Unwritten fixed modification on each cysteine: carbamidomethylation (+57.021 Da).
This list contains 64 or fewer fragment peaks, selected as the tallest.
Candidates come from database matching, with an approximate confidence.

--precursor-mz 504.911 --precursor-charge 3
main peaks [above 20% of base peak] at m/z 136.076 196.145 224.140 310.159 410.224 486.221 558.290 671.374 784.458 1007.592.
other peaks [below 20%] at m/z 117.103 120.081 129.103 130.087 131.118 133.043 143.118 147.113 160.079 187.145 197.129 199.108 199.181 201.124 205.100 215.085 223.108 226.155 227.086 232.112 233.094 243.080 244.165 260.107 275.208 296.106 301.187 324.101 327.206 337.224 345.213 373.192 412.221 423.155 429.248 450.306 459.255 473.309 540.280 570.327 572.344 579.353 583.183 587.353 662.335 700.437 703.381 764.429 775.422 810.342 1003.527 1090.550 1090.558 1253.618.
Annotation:
147.113,y1
275.208,y2
473.309,y4
587.353,y5
700.437,y6
1003.527,y9
1090.558,y10
1253.618,y11
260.107,b2
129.103,y1-H2O
130.087,y1-NH3
570.327,y5-NH3
232.112,a2
133.043,imm. C(cam)
136.076,imm. Y
Best hit: VCYSGDMLNPTKK
ID confidence: fairly high, 90%
Matched intensity: 14%
Bonds covered: 8 of 12
From protein: Pyruvate carboxylase (SMACR_05967, A0A8S8ZUM7)
Position in protein: 677-689
Taxon: Sordaria macrospora
Residues the ladder does not order: V1-C2, G5-M7, P10-T11

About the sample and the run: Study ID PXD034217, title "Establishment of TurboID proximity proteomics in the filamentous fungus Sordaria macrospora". Organism: Sordaria macrospora. Proteolytic enzyme: trypsin. The experiment used Q Exactive HF as its mass spectrometer. Charge deconvolution was applied to those fragments whose charge was readable.